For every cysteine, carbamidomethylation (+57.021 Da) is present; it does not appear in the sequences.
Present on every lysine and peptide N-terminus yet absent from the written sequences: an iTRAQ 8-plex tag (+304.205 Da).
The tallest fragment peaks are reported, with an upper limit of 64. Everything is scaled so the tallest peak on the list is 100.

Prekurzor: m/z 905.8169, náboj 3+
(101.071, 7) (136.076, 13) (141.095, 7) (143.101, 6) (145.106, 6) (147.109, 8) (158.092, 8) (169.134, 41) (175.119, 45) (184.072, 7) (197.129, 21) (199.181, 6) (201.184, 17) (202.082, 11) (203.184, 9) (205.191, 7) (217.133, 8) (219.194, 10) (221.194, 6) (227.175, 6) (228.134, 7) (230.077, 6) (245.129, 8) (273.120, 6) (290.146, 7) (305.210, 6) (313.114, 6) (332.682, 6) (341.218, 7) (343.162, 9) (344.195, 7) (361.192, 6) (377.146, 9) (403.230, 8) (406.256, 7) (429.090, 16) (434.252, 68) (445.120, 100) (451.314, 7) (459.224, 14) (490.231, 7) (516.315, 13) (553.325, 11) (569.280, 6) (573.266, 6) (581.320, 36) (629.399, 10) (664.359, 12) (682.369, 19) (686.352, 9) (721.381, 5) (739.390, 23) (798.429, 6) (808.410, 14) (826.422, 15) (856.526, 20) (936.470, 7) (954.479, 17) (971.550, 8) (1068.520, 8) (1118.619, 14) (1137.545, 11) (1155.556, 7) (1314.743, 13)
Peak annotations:
  175.119 y1 +R
  290.146 y2 +D
  403.230 y3 +L
  516.315 y4 +L
  629.399 y5 +L
  856.526 y7 +NL
  971.550 y8 +D
  1118.619 y9 +F
  1314.743 y11 +PV
  434.252 b1 +E
  581.320 b2 +F
  682.369 b3 +T
  739.390 b4 +G
  826.422 b5 +S
  954.479 b6 +Q
  1068.520 b7 +N
  1155.556 b8 +S
  158.092 y1-NH3
  273.120 y2-NH3
  664.359 b3-H2O
  721.381 b4-H2O
  808.410 b5-H2O
  936.470 b6-H2O
  1137.545 b8-H2O
  406.256 a1
  553.325 a2
  798.429 a5
  169.134 internal PV-CO
  184.072 internal NS-H2O
  197.129 internal PV
  199.181 internal LL-CO
  202.082 internal NS
  217.133 internal FP-CO
  227.175 internal LL
  228.134 internal NL
  230.077 internal DN
  245.129 internal FP
  341.218 internal NLL
  343.162 internal DNL
  344.195 internal VFP
  377.146 internal FDN
  459.224 internal PVFD
  490.231 internal FDNL
  573.266 internal PVFDN
  686.352 internal PVFDNL
  101.071 imm(Q)
  305.210 tag ion
Likeliest peptide: EFTGSQNSVFPVFDNLLLLDR (near certain, 99%)
Calculated monoisotopic mass: 2714.4222 Da
Precursor error: +2.4 ppm
Intensity explained: 73%
Backbone bonds with an ion: 17 of 20
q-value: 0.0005
Source protein: Vacuolar protein sorting-associated protein 33A (Vps33a, Q63615)
Position in protein: 212-232
Neutral mass: 2714.429 Da

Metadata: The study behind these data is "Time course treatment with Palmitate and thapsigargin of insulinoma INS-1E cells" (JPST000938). The sample is from Rattus rattus. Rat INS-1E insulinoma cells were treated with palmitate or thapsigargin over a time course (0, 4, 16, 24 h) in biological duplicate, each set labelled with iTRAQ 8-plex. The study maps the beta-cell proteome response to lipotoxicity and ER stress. The proteins were cleaved with trypsin. The mass spectrometer used was LTQ Orbitrap Velos, with HCD as the fragmentation method.